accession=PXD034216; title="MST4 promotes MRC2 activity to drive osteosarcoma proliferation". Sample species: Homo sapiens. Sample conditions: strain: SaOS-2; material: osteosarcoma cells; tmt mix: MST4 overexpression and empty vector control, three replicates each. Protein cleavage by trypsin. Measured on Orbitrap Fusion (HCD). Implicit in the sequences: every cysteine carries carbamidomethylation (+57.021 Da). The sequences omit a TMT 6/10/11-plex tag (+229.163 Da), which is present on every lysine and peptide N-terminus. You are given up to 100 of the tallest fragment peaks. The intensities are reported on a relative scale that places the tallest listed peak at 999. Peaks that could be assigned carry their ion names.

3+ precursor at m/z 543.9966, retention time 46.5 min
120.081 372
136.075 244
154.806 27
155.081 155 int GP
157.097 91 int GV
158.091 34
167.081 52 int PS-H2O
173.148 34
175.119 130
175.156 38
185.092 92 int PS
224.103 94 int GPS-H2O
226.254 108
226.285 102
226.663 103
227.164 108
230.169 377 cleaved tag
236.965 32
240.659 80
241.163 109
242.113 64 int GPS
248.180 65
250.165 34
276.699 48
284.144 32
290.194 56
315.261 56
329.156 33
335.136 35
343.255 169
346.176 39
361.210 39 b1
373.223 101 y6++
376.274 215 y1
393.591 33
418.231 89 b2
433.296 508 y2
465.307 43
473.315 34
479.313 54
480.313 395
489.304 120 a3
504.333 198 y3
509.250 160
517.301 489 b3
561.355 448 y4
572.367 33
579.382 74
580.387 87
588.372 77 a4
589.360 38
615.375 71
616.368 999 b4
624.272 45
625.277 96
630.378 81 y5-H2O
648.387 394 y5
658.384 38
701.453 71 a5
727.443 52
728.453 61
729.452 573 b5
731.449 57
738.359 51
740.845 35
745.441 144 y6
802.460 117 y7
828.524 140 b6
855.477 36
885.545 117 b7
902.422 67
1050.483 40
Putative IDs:
#1 MGVVIVGPSGAGK (high, 99%)
Intensity explained: 61%
Species: Homo sapiens
Precursor neutral mass: 1628.968 Da
Order not shown by the fragments: none